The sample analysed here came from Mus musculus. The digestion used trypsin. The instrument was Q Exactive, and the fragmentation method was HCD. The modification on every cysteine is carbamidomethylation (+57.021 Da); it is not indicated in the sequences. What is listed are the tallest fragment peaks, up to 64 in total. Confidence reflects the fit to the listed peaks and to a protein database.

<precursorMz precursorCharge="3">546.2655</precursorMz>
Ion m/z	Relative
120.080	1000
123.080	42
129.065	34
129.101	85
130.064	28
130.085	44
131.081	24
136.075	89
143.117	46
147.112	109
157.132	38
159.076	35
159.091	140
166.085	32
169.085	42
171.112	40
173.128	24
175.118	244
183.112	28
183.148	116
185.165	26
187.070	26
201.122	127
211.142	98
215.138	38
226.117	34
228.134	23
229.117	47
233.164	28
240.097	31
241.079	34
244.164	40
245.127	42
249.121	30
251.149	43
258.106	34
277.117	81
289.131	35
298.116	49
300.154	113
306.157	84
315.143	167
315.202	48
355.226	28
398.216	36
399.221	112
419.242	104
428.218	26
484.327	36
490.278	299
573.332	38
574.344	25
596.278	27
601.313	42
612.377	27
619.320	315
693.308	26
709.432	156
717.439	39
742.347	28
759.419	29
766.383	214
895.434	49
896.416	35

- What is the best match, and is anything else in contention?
  * WQIGEQEFEALMR (confident)

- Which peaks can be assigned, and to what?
  120.080 immonium F; 143.117 int IG-CO; 159.076 int GE-CO; 159.091 immonium W; 171.112 int IG; 175.118 y1; 187.070 int GE; 240.097 int EQ-H2O; 249.121 int EF-CO; 258.106 int EQ; 277.117 int EF; 289.131 y2-NH3; 298.116 b2-NH3; 300.154 int IGE; 306.157 y2; 315.143 b2; 419.242 y3; 490.278 y4; 596.278 b5-H2O; 601.313 y5-H2O; 619.320 y5; 742.347 b6; 766.383 y6; 895.434 y7

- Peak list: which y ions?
  y1, y2, y3, y4, y5, y6 and y7.

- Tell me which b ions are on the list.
  b2 and b6.